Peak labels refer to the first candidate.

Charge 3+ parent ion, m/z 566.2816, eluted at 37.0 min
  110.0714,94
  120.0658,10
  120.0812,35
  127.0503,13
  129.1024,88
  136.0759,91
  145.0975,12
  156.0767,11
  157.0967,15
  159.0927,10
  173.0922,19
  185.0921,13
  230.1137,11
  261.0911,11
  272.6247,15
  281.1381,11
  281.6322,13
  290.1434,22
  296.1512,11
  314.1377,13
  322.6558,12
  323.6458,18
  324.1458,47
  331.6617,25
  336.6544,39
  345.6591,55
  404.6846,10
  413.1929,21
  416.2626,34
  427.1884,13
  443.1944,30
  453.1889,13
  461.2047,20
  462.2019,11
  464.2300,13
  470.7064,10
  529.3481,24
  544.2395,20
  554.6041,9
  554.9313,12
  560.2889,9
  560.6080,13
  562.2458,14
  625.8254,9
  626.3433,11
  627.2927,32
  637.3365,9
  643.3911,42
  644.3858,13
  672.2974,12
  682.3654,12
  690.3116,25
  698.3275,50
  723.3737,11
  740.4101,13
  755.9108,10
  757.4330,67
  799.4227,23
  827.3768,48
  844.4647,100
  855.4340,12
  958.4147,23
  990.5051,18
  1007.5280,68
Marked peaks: 416.2626 [y3 +RQL], 529.3481 [y4 +I], 643.3911 [y5 +N], 757.4330 [y6 +N], 844.4647 [y7 +S], 1007.5280 [y8 +Y], 324.1458 [b2 +HW], 461.2047 [b3 +H], 281.6322 [b4++ +T], 690.3116 [b5 +Q], 345.6591 [b5++], 427.1884 [b6++ +Y], 470.7064 [b7++ +S], 740.4101 [y6-NH3], 990.5051 [y8-NH3], 443.1944 [b3-H2O], 544.2395 [b4-H2O], 272.6247 [b4-H2O++], 672.2974 [b5-H2O], 336.6544 [b5-H2O++], 296.1512 [a2], 560.6080 [precursor-NH3+++], 230.1137 [int. TQ], 110.0714 [H immonium], 136.0759 [Y immonium], 159.0927 [W immonium]
Potential peptides:
* HWHTQYSNNIRQL (confidence 0.99)
Modified residues: none
Formula: C75H109N25O21
Calculated mass: 1695.8230 Da
Intensity explained: 56%
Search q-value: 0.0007
From protein: Ubiquitin-like modifier-activating enzyme 1 (UBA1, P22314)
Taxon: Homo sapiens

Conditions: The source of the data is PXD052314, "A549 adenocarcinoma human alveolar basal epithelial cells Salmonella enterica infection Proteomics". The study's record names Escherichia coli and Homo sapiens. Experimental condition: strain: A549; material: cells. The peptides were analyzed without enzymatic digestion. MS/MS on Orbitrap Exploris 480, fragmentation by HCD.